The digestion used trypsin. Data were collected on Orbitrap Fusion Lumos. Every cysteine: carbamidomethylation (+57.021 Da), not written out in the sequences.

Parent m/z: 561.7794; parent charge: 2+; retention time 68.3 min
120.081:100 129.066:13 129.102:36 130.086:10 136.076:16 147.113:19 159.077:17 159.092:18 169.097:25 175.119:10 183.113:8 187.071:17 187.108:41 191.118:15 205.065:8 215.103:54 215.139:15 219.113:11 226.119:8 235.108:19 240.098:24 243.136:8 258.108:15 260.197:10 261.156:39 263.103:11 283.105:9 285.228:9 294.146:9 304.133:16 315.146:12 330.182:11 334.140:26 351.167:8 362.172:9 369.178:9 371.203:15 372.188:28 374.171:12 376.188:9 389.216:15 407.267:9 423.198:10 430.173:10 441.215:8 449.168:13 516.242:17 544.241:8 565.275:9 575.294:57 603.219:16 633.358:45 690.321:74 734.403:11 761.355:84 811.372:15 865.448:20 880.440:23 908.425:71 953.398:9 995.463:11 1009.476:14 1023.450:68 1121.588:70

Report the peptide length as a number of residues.
Number of residues: 9.

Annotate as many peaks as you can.
y1+ = 147.113, y2+ = 260.197, y3+ = 407.267, y5+ = 633.358, y6+ = 734.403, y7+ = 865.448, b2+ = 258.108, y1-H2O+ = 129.102, y1-NH3+ = 130.086, b2-H2O+ = 240.098, immonium F = 120.081

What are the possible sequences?
EQMTPEFLK
P(correct): 0.99
Probable co-eluting peptide: VDFADWQNK/2 at m/z 561.76, with b2+ = 215.103, y2+ = 261.156, b3+ = 362.172, y3+ = 389.216, y4+ = 575.294, y5+ = 690.321, y6+ = 761.355, y7+ = 908.425, y8+ = 1023.450